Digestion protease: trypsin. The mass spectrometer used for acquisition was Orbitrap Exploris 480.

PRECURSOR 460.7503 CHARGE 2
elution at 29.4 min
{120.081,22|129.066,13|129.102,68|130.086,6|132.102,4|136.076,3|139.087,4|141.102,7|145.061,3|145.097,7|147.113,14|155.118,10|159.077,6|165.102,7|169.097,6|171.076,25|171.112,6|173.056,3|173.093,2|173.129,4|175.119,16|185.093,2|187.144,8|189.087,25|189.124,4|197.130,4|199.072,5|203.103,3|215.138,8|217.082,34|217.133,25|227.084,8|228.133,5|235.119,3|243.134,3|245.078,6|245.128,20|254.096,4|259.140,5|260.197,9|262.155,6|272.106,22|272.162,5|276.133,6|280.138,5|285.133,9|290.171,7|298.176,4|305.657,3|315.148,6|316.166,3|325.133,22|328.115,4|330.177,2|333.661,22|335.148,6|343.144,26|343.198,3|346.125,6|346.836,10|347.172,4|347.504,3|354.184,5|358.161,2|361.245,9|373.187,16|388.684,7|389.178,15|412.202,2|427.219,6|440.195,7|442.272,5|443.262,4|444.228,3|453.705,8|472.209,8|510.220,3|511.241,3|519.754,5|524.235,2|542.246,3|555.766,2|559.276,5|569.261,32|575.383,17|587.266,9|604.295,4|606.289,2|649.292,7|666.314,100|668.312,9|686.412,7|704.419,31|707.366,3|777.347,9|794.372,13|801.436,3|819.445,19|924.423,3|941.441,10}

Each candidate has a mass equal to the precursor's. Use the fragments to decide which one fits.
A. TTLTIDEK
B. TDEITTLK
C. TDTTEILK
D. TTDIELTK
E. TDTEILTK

B

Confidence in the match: 0.99
Annotated peaks:
129.102	y1-H2O
130.086	y1-NH3
147.113	y1
189.087	a2
199.072	b2-H2O
217.082	b2
260.197	y2
328.115	b3-H2O
346.125	b3
361.245	y3
542.246	b5-H2O
686.412	y6-H2O
704.419	y6
801.436	y7-H2O
819.445	y7